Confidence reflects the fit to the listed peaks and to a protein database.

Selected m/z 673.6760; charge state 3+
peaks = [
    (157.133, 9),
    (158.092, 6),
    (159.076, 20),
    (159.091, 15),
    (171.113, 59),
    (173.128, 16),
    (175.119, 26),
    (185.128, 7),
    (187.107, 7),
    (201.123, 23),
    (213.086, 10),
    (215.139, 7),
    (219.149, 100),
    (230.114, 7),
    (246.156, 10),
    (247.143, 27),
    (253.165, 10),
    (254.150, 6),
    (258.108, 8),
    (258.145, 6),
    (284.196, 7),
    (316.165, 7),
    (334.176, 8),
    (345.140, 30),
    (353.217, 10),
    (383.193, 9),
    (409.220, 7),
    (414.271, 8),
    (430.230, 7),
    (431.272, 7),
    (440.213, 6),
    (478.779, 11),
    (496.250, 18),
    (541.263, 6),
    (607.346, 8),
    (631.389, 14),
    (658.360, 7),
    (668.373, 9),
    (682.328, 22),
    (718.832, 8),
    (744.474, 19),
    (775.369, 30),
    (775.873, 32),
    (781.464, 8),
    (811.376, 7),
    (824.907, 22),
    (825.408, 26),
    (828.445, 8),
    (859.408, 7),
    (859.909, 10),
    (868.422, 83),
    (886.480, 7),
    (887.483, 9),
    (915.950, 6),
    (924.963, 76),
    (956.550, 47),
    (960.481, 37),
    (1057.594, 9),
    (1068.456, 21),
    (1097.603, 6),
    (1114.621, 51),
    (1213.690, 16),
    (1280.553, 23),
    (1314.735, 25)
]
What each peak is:
- 175.119: y1 +R
- 246.156: y2 +A
- 409.220: y3 +Y
- 496.250: y4 +S
- 682.328: y5 +W
- 811.376: y6 +E
- 1280.553: y11
- 718.832: y12^2+ +R
- 775.369: y13^2+ +L
- 824.907: y14^2+ +V
- 868.422: y15^2+ +S
- 924.963: y16^2+ +L
- 960.481: y17^2+ +A
- 171.113: b2 +VA
- 284.196: b3 +L
- 158.092: y1-NH3
- 859.408: y15-H2O^2+
- 859.909: y15-NH3^2+
- 915.950: y16-H2O^2+
- 353.217: b4-H2O
- 157.133: internal AL-CO
- 173.128: internal LS-CO
- 185.128: internal AL
- 187.107: internal SV
- 201.123: internal LS
- 213.086: internal PD
- 258.108: internal GAE
- 159.091: Imm-W
- 775.873: y13^2+ 13C
- 825.408: y14^2+ 13C
Best match: VALSVLRPDGAEEWSYAR
How sure: 90%
Mods: none
Chemical formula: C90H139N25O28
Calculated monoisotopic mass: 2018.0221 Da
Matched intensity: 54%
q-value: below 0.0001
From protein: Benzoate-coenzyme A ligase, putative (SPO2069, Q5LRQ6)
Taxon: Ruegeria pomeroyi
Measured neutral mass: 2018.006 Da
Stretches of unproven order: P8-E12

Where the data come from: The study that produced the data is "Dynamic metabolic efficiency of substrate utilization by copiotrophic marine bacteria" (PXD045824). Organisms in this study: Alteromonas macleodii and Ruegeria pomeroyi DSS-3. The sample: strain: DSS-3; material: cells; medium: acetate. Proteolysis was carried out with trypsin. Which instrument? Orbitrap Fusion.